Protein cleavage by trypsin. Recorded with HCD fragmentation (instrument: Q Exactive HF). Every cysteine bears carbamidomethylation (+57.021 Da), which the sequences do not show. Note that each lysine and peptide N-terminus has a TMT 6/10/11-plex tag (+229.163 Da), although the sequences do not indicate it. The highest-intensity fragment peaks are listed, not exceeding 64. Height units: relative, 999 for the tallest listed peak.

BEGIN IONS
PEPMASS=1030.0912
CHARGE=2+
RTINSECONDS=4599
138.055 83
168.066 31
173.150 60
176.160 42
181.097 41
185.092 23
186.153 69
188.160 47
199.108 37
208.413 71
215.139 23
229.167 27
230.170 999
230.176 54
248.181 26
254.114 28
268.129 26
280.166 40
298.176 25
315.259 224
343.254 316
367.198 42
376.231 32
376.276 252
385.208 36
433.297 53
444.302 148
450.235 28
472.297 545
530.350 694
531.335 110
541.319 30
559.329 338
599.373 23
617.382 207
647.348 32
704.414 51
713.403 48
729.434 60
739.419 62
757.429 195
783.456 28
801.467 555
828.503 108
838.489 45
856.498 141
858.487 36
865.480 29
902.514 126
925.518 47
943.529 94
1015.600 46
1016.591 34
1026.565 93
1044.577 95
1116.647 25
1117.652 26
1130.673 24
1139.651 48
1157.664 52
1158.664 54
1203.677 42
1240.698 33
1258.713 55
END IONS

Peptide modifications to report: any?
No modification to report.

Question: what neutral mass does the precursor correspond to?
The neutral mass is 2058.168 Da, from (m/z − 1.00728) × 2.

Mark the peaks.
181.097 is int PT-H2O, 185.092 is int SP, 199.108 is int PT, 215.139 is int TL, 230.170 is tag ion, 280.166 is int PTV-H2O, 298.176 is int PTV, 315.259 is a1, 343.254 is b1, 376.276 is y1, 385.208 is int SPTV, 433.297 is y2, 444.302 is a2, 472.297 is b2, 530.350 is y3, 531.335 is a3, 541.319 is b3-H2O, 559.329 is b3, 599.373 is y4-H2O, 617.382 is y4, 704.414 is y5, 729.434 is a5, 739.419 is b5-H2O, 757.429 is b5, 783.456 is y6-H2O, 801.467 is y6, 828.503 is a6, 838.489 is b6-H2O, 856.498 is b6, 902.514 is y7, 925.518 is b7-H2O, 943.529 is b7, 1015.600 is y8, 1026.565 is b8-H2O, 1044.577 is b8, 1116.647 is y9, 1117.652 is y9 13C, 1139.651 is b9-H2O, 1157.664 is b9, 1158.664 is b9 13C, 1203.677 is y10, 1240.698 is b10-H2O, 1258.713 is b10

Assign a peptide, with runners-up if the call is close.
LESPTVSTLTPSSPGK
Probability correct: 99%